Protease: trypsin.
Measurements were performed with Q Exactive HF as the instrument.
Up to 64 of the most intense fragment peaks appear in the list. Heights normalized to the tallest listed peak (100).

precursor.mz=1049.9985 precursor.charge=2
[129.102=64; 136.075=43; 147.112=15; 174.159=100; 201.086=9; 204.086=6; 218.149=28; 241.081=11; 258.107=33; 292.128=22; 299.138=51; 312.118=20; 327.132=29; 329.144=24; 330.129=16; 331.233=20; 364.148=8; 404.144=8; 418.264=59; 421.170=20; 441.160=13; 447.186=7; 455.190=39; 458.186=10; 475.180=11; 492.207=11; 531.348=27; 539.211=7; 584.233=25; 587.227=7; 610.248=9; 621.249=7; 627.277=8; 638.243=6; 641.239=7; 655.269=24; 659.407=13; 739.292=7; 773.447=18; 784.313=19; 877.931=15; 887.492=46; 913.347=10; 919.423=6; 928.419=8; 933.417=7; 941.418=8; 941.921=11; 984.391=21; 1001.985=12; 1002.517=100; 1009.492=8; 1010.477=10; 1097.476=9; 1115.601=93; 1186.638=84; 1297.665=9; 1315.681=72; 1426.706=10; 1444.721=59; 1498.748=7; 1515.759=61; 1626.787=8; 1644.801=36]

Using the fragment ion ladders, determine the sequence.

The 2+ precursor at m/z 1049.9985 corresponds to a neutral mass of 2097.982 Da.

y fragments, read from the C-terminus, starting with one water and one proton (19.018):
y1 147.112: +128.094 = K
y2 218.149: +71.037 = A
y3 331.233: +113.084 = L/I
y4 418.264: +87.031 = S
y5 531.348: +113.084 = L/I
y6 659.407: +128.059 = Q
y7 773.447: +114.040 = N
y8 887.492: +114.045 = N
y9 1002.517: +115.025 = D
y10 1115.601: +113.084 = L/I
y11 1186.638: +71.037 = A
y12 1315.681: +129.043 = E
y13 1444.721: +129.040 = E
y14 1515.759: +71.038 = A
y15 1644.801: +129.042 = E
From the final y ion to the whole peptide (MH+): 454.19 = a gap (residues unknown)

b series | from N-terminus | start H+ (1.007):
b2 327.132: +326.125 = a gap consistent with Y + Y
b3 455.190: +128.058 = Q
b4 584.233: +129.043 = E
b5 655.269: +71.036 = A
b6 784.313: +129.044 = E
b7 913.347: +129.034 = E
b8 984.391: +71.044 = A
b9 1097.476: +113.085 = L/I

Putting the steps together: [326.125]QEAEEALDNNQLSLAK. This is not a full sequence. I and L are not distinguished.

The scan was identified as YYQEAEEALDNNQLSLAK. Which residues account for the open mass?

Gap 326.125 -> YY (326.127)
The peptide's calculated mass is 2097.985 Da.

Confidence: high, 99%
Peak assignments: 129.102 [y1-H2O], 136.075 [imm(Y)], 147.112 [y1], 201.086 [internal EA], 218.149 [y2], 258.107 [internal QE], 292.128 [internal YQ], 299.138 [a2], 312.118 [internal EAE-H2O], 327.132 [b2], 329.144 [internal QEA], 330.129 [internal EAE], 331.233 [y3], 418.264 [y4], 421.170 [internal YQE], 455.190 [b3], 458.186 [internal QEAE], 492.207 [internal YQEA], 531.348 [y5], 584.233 [b4], 627.277 [a5], 638.243 [b5-NH3], 655.269 [b5], 659.407 [y6], 773.447 [y7], 784.313 [b6], 877.931 [y16-H2O(2+)], 887.492 [y8], 913.347 [b7], 984.391 [b8], 1002.517 [y9], 1097.476 [b9], 1115.601 [y10], 1186.638 [y11], 1297.665 [y12-H2O], 1315.681 [y12], 1426.706 [y13-H2O], 1444.721 [y13], 1515.759 [y14], 1626.787 [y15-H2O], 1644.801 [y15]